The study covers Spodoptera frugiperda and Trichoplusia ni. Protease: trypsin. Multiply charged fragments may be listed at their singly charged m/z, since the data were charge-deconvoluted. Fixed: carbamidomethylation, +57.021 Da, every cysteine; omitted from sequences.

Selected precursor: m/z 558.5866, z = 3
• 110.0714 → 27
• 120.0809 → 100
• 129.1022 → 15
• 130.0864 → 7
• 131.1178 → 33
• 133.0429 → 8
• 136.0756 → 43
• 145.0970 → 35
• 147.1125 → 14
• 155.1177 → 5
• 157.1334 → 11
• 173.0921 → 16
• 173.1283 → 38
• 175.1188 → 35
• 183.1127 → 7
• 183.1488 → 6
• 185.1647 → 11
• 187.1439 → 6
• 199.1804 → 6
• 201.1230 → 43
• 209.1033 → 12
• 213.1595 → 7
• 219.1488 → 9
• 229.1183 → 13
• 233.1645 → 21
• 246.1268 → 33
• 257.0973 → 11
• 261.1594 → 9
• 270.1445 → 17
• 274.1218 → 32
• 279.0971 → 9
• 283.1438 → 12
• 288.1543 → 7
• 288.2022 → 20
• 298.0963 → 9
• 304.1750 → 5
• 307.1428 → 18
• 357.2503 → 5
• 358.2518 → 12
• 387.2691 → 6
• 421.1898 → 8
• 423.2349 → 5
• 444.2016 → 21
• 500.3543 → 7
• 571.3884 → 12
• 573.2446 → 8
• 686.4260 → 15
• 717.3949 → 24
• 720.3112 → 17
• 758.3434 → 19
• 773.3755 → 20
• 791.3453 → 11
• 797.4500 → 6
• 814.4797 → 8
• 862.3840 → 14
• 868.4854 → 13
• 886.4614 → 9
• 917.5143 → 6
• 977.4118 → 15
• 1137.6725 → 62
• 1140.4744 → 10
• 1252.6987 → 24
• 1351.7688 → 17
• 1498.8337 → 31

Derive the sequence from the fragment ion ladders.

Precursor record: m/z 558.5866 | charge 3+ | neutral mass 1672.738 Da.

With water plus a proton (19.018) as the starting point, the y ladder from the C-terminus reads:
y1 147.1125: +128.0947 = K
y2 307.1428: +160.0303 = C(+57.02)
y3 444.2016: +137.0588 = H
y4 573.2446: +129.0430 = E
y5 720.3112: +147.0666 = F
y6 791.3453: +71.0341 = A
y7 862.3840: +71.0387 = A
y8 977.4118: +115.0278 = D
y9 1140.4744: +163.0626 = Y
From the last y ion to the whole peptide (MH+): 533.27 = a gap, not read here

The steps fix [533.27]YDAAFEHCK, where a mass stands for residues that they leave open.

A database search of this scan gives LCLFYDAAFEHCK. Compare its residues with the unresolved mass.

- LC(+57.02)LF: calculated 533.267, observed 533.27
Total: 1672.738 Da calculated, 1672.738 Da from the precursor.

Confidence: near certain, 99%
Ions assigned: immonium H at 110.0714; immonium F at 120.0809; y1-H2O at 129.1022; y1-NH3 at 130.0864; immonium C(cam) at 133.0429; immonium Y at 136.0756; y1 at 147.1125; a2 at 246.1268; b2 at 274.1218; y2 at 307.1428; internal CLF at 421.1898; y3 at 444.2016; y4 at 573.2446; y5 at 720.3112; y6 at 791.3453; y7 at 862.3840; y8 at 977.4118; y9 at 1140.4744